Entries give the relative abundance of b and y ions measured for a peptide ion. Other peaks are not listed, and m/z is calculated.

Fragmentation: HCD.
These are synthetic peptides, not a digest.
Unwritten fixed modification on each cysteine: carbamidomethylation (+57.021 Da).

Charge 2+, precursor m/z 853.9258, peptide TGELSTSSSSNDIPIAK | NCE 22
147.11,10 <y1>
159.08,7 <b2>
218.15,8 <y2>
288.12,15 <b3>
401.20,13 <b4>
428.29,100 <y4>
488.24,8 <b5>
610.31,8 <y12^2>
857.47,14 <y8>
944.50,16 <y9>
1031.54,23 <y10>
1118.57,28 <y11>
1219.62,19 <y12>
1279.56,22 <b13>
1306.65,20 <y13>

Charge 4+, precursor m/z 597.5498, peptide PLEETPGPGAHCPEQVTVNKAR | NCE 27
175.12,6 <y1>
187.63,4 <y3^2>
211.14,48 <b2>
246.16,5 <y2>
294.18,5 <y5^2>
340.19,22 <b3>
344.71,19 <y6^2>
394.24,7 <y7^2>
458.27,5 <y8^2>
469.23,14 <b4>
480.25,6 <y12^3>
488.29,31 <y4>
543.76,5 <b11^2>
555.28,19 <y15^3>
570.28,23 <b5>
571.32,19 <y10^2>
574.29,11 <y16^3>
587.36,26 <y5>
606.64,100 <y17^3>
623.78,9 <b12^2>
640.32,23 <y18^3>
651.34,12 <y11^2>
683.34,9 <y19^3>
688.41,57 <y6>
719.86,13 <y12^2>
724.35,9 <b7>
726.35,56 <y20^3>
736.83,23 <b14^2>
738.36,4 <b21^3>
764.05,18 <y21^3>
783.89,8 <y14^2>
787.48,13 <y7>
800.86,21 <b15^2>
832.42,19 <y15^2>
850.39,6 <b16^2>
860.93,24 <y16^2>
900.91,6 <b17^2>
909.46,76 <y17^2>
915.54,8 <y8>
959.98,10 <y18^2>
1024.50,4 <y19^2>
1141.63,6 <y10>

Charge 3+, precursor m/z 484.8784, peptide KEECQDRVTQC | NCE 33
179.05,100 <y1>
258.14,4 <b2>
274.11,1 <b4^2>
307.11,2 <y2>
338.14,1 <b5^2>
387.19,6 <b3>
395.66,1 <b6^2>
408.15,1 <y3>
473.71,27 <b7^2>
523.24,16 <b8^2>
533.72,1 <y8^2>
547.22,3 <b4>
573.76,30 <b9^2>
637.79,35 <b10^2>
663.32,1 <y5>
675.28,1 <b5>
778.35,1 <y6>
790.30,2 <b6>
906.41,1 <y7>
946.40,1 <b7>
1045.47,1 <b8>

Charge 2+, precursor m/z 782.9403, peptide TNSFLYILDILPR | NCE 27
175.12,8 <y1>
216.10,32 <b2>
272.17,31 <y2>
303.13,20 <b3>
385.26,16 <y3>
450.20,9 <b4>
498.34,17 <y4>
563.28,12 <b5>
613.37,30 <y5>
726.45,43 <y6>
839.53,52 <y7>
1002.60,100 <y8>
1115.68,58 <y9>
1262.75,23 <y10>
1349.78,27 <y11>

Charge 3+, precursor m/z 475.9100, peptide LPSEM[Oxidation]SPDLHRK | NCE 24
147.11,1 <y1>
211.14,7 <b2>
220.64,2 <y3^2>
277.18,23 <y4^2>
298.18,1 <b3>
303.21,2 <y2>
383.22,3 <y6^2>
426.74,2 <y7^2>
427.22,1 <b4>
440.27,5 <y3>
500.26,6 <y8^2>
553.36,4 <y4>
564.78,6 <y9^2>
574.25,1 <b5>
608.29,68 <y10^2>
640.31,1 <b11^2>
656.82,100 <y11^2>
661.29,2 <b6>
668.38,2 <y5>
765.44,4 <y6>
852.47,2 <y7>
873.37,7 <b8>
999.50,1 <y8>

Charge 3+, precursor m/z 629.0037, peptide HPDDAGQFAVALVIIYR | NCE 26
175.12,7 <y1>
297.12,1 <b6^2>
332.21,2 <y5^2>
338.18,21 <y2>
361.15,13 <b7^2>
388.76,2 <y6^2>
434.68,60 <b8^2>
451.27,35 <y3>
470.20,95 <b9^2>
473.81,3 <y8^2>
519.74,70 <b10^2>
536.21,4 <b5>
555.25,78 <b11^2>
564.35,90 <y4>
593.23,5 <b6>
611.80,28 <b12^2>
661.33,15 <b13^2>
663.42,100 <y5>
717.87,1 <b14^2>
721.29,68 <b7>
776.50,70 <y6>
847.54,91 <y7>
868.36,28 <b8>
939.40,70 <b9>
946.61,42 <y8>
1017.65,12 <y9>
1038.46,14 <b10>
1109.50,26 <b11>
1164.71,4 <y10>
1222.59,5 <b12>

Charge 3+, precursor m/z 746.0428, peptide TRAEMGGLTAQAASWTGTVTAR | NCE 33
175.12,27 <y1>
246.16,9 <y2>
258.16,4 <b2>
329.19,5 <b3>
347.20,18 <y3>
352.16,4 <b7^2>
408.71,7 <b8^2>
446.27,16 <y4>
458.24,9 <b4>
459.23,38 <b9^2>
494.75,11 <b10^2>
547.32,16 <y5>
558.78,14 <b11^2>
589.28,13 <b5>
594.30,30 <b12^2>
604.34,99 <y6>
646.30,7 <b6>
703.32,31 <b7>
705.39,100 <y7>
816.40,49 <b8>
891.47,63 <y8>
917.45,36 <b9>
978.50,93 <y9>
988.49,43 <b10>
1049.54,57 <y10>
1116.55,18 <b11>
1120.57,36 <y11>
1187.58,10 <b12>
1248.63,14 <y12>
1258.62,13 <b13>
1345.65,11 <b14>

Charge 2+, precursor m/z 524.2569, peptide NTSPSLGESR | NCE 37
175.12,6 <y1>
216.10,45 <b2>
262.15,19 <y2>
303.13,2 <b3>
373.20,18 <y7^2>
391.19,2 <y3>
416.71,1 <y8^2>
448.22,24 <y4>
561.30,16 <y5>
648.33,28 <y6>
745.38,100 <y7>
832.42,41 <y8>
933.46,1 <y9>

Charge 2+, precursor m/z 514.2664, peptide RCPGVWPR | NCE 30
175.12,36 <y1>
272.17,21 <y2>
317.14,21 <b2>
356.20,5 <y6^2>
378.68,2 <b6^2>
427.21,3 <b7^2>
436.22,6 <y7^2>
458.25,12 <y3>
471.21,7 <b4>
557.32,2 <y4>
570.28,54 <b5>
614.34,5 <y5>
711.39,94 <y6>
756.36,100 <b6>
853.41,17 <b7>
871.42,65 <y7>

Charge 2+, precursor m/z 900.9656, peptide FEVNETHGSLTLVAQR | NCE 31
175.12,10 <y1>
277.12,39 <b2>
303.18,9 <y2>
374.21,21 <y3>
473.28,19 <y4>
541.31,11 <y10^2>
591.83,8 <y11^2>
687.41,12 <y6>
713.38,31 <y13^2>
762.91,23 <y14^2>
800.50,8 <y7>
887.53,29 <y8>
914.40,9 <b8>
944.55,100 <y9>
1081.61,63 <y10>
1182.66,41 <y11>

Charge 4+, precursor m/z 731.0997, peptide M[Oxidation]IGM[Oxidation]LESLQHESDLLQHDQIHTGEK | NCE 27
147.11,5 <y1>
261.13,15 <b2>
318.15,4 <b3>
333.18,3 <y3>
465.18,3 <b4>
532.76,4 <y9^2>
709.87,3 <y12^2>
710.02,3 <y18^3>
739.03,5 <y19^3>
752.33,3 <b13^2>
782.04,16 <y20^3>
810.90,5 <y14^2>
812.43,4 <y7>
819.74,12 <y21^3>
868.75,10 <y22^3>
875.42,10 <y15^2>
887.76,100 <y23^3>
925.45,18 <y24^3>
925.76,5 <b24^3>
927.45,4 <y8>
943.95,13 <y16^2>
1064.51,5 <y9>
1064.52,5 <y18^2>

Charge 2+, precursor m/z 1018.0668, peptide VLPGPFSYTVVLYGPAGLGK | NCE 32
147.11,5 <y1>
204.13,25 <y2>
213.16,9 <b2>
317.22,10 <y3>
374.24,24 <y4>
445.28,2 <y5>
542.33,29 <y6>
599.35,64 <y7>
762.41,41 <y8>
834.95,17 <y16^2>
863.46,7 <y17^2>
875.50,39 <y9>
911.99,100 <y18^2>
962.50,2 <b9>
968.53,4 <y19^2>
974.57,36 <y10>
1061.57,15 <b10>
1073.64,25 <y11>
1174.68,43 <y12>
1337.75,24 <y13>
1424.78,19 <y14>
1571.85,6 <y15>
1668.90,5 <y16>
1725.92,6 <y17>
1822.97,2 <y18>